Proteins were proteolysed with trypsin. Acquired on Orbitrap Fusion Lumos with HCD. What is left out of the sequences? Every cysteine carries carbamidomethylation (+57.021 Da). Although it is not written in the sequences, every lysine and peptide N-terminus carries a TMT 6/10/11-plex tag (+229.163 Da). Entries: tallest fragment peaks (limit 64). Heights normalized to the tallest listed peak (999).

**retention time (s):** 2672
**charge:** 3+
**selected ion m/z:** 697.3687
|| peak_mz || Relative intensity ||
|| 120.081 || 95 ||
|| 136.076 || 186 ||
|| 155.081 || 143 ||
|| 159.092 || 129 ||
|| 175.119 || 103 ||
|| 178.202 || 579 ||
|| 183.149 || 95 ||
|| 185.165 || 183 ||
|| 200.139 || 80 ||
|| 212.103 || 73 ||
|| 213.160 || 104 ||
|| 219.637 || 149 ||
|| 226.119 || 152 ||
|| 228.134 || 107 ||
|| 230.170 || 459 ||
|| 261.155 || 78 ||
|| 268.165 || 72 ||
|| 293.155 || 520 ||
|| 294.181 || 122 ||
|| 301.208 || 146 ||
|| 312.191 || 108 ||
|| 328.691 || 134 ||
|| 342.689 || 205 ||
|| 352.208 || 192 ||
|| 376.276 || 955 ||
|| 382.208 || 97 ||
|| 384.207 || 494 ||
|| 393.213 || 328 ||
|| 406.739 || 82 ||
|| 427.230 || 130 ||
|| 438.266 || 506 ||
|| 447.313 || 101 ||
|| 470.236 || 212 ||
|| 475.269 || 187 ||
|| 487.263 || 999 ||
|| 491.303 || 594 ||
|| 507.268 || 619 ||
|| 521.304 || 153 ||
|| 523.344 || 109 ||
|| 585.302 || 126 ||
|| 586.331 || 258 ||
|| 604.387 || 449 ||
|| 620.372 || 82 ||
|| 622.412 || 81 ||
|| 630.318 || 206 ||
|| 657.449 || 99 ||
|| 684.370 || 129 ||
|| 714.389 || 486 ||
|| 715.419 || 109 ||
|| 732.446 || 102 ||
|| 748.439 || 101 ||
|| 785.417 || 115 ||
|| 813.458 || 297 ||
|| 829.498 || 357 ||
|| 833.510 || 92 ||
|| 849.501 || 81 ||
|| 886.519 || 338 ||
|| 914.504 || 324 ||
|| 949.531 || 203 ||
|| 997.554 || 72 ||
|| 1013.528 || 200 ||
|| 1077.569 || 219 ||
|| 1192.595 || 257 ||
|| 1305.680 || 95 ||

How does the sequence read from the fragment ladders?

The neutral mass is 2089.084 Da for the 3+ precursor at m/z 697.3687.

For the y series, read from the C-terminus and start from water plus a proton (19.018):
y1 175.119: +156.101 = R
y(n) 487.263: +312.144 = residues left unassigned
y(n) 586.331: +99.068 = V
y(n) 714.389: +128.058 = Q
y(n) 813.458: +99.069 = V
y(n) 914.504: +101.046 = T
y(n) 1077.569: +163.065 = Y
y(n) 1192.595: +115.026 = D
y(n) 1305.680: +113.085 = L/I
Last y ion to whole peptide (MH+): 784.41 = residues left unassigned

The b series is read from the N-terminus and starts from a proton (1.007):
b1 301.208: +300.201 = A with the terminal +229.16
b2 438.266: +137.058 = H
b3 585.302: +147.036 = M(+15.99)
b4 684.370: +99.068 = V
b5 785.417: +101.047 = T
b7 1013.528: +228.111 = maybe D + L/I, or E + V, or M + P; order not shown

Reading, N- to C-terminus: AHM(ox)VTLDYTVQV<312.144>R (unresolved stretches are given as masses). L stands for leucine or isoleucine, which have the same mass.

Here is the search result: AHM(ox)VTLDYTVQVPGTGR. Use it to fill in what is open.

312.144 = PGTG (calculated 312.143)
Its calculated mass is 2089.083 Da, and the precursor gives 2089.084.

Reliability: confident, 99%
Annotated peaks: 175.119 = y1, 487.263 = y5, 586.331 = y6, 714.389 = y7, 813.458 = y8, 914.504 = y9, 1077.569 = y10, 1192.595 = y11, 1305.680 = y12, 301.208 = b1, 438.266 = b2, 219.637 = b2++, 585.302 = b3, 293.155 = b3++, 684.370 = b4, 342.689 = b4++, 785.417 = b5, 393.213 = b5++, 1013.528 = b7, 507.268 = b7++, 470.236 = y5-NH3, 521.304 = b3-CH4SO, 620.372 = b4-CH4SO, 384.207 = b5-H2O++, 949.531 = b7-CH4SO, 630.318 = b9-H2O++, 155.081 = internal PG, 200.139 = internal VQ-CO, 228.134 = internal VQ, 382.208 = internal QVPG, 136.076 = Y immonium, 230.170 = tag ion